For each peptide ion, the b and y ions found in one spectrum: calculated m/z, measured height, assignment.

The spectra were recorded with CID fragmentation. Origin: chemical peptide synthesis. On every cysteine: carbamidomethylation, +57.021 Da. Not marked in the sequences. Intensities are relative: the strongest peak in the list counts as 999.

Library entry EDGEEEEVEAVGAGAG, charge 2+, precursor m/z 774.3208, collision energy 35
245.077	6	b2+
275.135	35	y4+
302.098	6	b3+
332.156	311	y5+
431.141	122	b4+
431.225	122	y6+
502.262	202	y7+
560.183	79	b5+
631.305	340	y8+
689.226	147	b6+
730.373	233	y9+
818.269	122	b7+
859.416	112	y10+
917.337	384	b8+
988.458	39	y11+
1046.380	261	b9+
1117.417	194	b10+
1117.501	194	y12+
1216.485	999	b11+
1246.543	60	y13+
1273.507	43	b12+
1303.565	5	y14+
1344.544	163	b13+
1401.565	29	b14+
1418.592	1	y15+

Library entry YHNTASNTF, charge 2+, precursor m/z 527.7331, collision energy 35
166.086	197	y1+
267.134	251	y2+
294.132	2	b5++
301.130	171	b2+
337.648	3	b6++
381.177	90	y3+
394.670	10	b7++
415.172	134	b3+
445.194	999	b8++
468.209	165	y4+
516.220	56	b4+
539.246	35	y5+
587.257	499	b5+
640.294	18	y6+
674.289	269	b6+
754.337	32	y7+
788.332	367	b7+
889.380	679	b8+
891.396	8	y8+

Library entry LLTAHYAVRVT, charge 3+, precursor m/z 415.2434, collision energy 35
120.066	1	y1+
188.121	1	y3++
219.134	1	y2+
227.175	76	b2+
237.655	1	y4++
268.663	2	b5++
273.174	1	y5++
328.223	5	b3+
350.195	2	b6++
354.706	17	y6++
375.235	4	y3+
385.713	3	b7++
399.260	1	b4+
423.235	32	y7++
435.248	1	b8++
458.754	23	y8++
474.303	12	y4+
509.277	999	y9++
513.298	1	b9++
536.319	2	b5+
545.341	12	y5+
562.832	3	b10++
565.819	104	y10++
708.404	6	y6+
770.420	1	b7+
845.463	1	y7+

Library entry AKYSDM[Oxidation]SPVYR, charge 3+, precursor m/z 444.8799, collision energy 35
175.119	36	y1+
182.105	6	b3++
200.139	207	b2+
219.129	9	y3++
267.655	937	y4++
283.134	5	b5++
311.171	192	y5++
338.182	242	y2+
356.652	290	b6++
363.203	49	b3+
384.689	112	y6++
400.168	380	b7++
437.251	215	y3+
448.695	3	b8++
450.235	48	b4+
485.719	24	y8++
498.229	71	b9++
534.303	999	y4+
565.262	138	b5+
567.250	391	y9++
579.760	20	b10++
621.336	276	y5+
631.298	34	y10++
712.297	112	b6+
768.371	7	y6+
799.329	278	b7+
883.398	1	y7+
896.382	1	b8+
970.430	1	y8+
995.450	2	b9+
1133.493	1	y9+

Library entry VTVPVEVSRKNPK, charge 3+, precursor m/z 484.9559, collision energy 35
147.113	1	y1+
201.123	84	b2+
243.655	1	y4++
244.166	5	y2+
300.192	12	b3+
321.706	1	y5++
358.208	3	y3+
397.245	3	b4+
414.756	9	y7++
479.277	54	y8++
528.812	16	y9++
577.338	999	y10++
605.351	2	b11++
625.356	1	b6+
626.872	706	y11++
642.405	1	y5+
653.878	7	b12++
677.396	273	y12++
724.424	3	b7+
729.437	1	y6+
828.505	1	y7+
1153.669	1	y10+

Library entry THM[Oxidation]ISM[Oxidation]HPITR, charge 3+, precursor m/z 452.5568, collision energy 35
175.119	10	y1+
195.129	107	y3++
239.114	313	b2+
243.655	213	y4++
250.120	1	b4++
276.167	51	y2+
293.636	3	b5++
312.185	62	y5++
367.154	7	b6++
385.703	28	y6++
386.149	64	b3+
389.251	90	y3+
429.219	124	y7++
435.683	204	b7++
484.210	4	b8++
486.303	744	y4+
499.233	35	b4+
540.752	7	b9++
559.278	999	y9++
586.265	12	b5+
591.276	14	b10++
623.362	54	y5+
627.808	23	y10++
733.301	43	b6+
857.430	14	y7+
870.360	37	b7+
970.514	2	y8+

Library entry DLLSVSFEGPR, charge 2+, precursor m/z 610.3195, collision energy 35
175.119	5	y1+
229.118	173	b2+
272.172	81	y2+
303.156	1	y5++
329.193	374	y3+
342.202	221	b3+
396.206	11	y7++
429.234	180	b4+
458.236	161	y4+
496.264	287	y9++
528.303	177	b5+
605.304	172	y5+
615.335	8	b6+
692.336	999	y6+
762.403	40	b7+
791.405	315	y7+
878.437	727	y8+
891.446	160	b8+
948.467	84	b9+
991.521	201	y9+
1045.520	10	b10+

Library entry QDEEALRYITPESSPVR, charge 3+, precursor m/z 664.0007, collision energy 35
186.124	3	y3++
244.093	22	b2+
273.156	13	y5++
337.677	5	y6++
371.240	44	y3+
373.135	17	b3+
386.203	706	y7++
421.704	10	b7++
436.727	220	y8++
458.272	53	y4+
493.269	21	y9++
502.178	20	b4+
503.235	124	b8++
545.304	435	y5+
559.777	318	b9++
573.215	9	b5+
574.801	33	y10++
610.301	492	b10++
652.852	224	y11++
674.347	84	y6+
686.299	23	b6+
709.394	117	y12++
723.349	58	b12++
744.912	64	y13++
766.865	16	b13++
771.400	999	y7+
809.433	76	y14++
810.381	67	b14++
842.400	39	b7+
858.907	25	b15++
872.447	527	y8+
908.442	13	b16++
931.468	29	y16++
985.531	21	y9+
1005.464	61	b8+
1118.548	75	b9+
1148.595	7	y10+
1219.595	188	b10+